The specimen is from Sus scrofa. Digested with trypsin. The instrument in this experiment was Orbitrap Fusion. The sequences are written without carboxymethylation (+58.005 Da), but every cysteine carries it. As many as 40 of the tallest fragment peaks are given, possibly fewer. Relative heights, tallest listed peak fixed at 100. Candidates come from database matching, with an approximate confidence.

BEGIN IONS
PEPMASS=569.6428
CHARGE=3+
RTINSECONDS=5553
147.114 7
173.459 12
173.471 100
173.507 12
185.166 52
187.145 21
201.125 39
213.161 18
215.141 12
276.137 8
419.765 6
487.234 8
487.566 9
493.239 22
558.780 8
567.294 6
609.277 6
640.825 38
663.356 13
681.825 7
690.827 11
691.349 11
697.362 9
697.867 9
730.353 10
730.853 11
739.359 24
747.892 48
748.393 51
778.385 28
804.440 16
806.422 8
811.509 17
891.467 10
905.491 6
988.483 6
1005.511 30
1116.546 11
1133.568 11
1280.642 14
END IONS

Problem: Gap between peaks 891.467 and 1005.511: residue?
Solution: Taking the difference yields 114.044, in agreement with asparagine (N), residue mass 114.043.

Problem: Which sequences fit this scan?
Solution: VLTLFQNIDNCLKK [almost certain]

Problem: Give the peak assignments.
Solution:
mz,ion
147.114,y1
185.166,a2
187.145,int(LT-CO)
213.161,b2
215.141,int(LT)
276.137,int(FQ)
558.780,y9-NH3(2+)
567.294,y9(2+)
640.825,y10(2+)
663.356,y5
697.362,y11(2+)
697.867,y11(2+) iso1
747.892,y12(2+)
748.393,y12(2+) iso1
778.385,y6
804.440,y13(2+)
891.467,y7
988.483,y8-NH3
1005.511,y8
1116.546,y9-NH3
1133.568,y9
1280.642,y10

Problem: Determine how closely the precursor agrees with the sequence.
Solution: Calc. m/z 569.6430, error -0.4 ppm.

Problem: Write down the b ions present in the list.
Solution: b2.

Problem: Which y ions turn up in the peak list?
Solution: y1, y5, y6, y7, y8, y9, y10, y11, y12 and y13.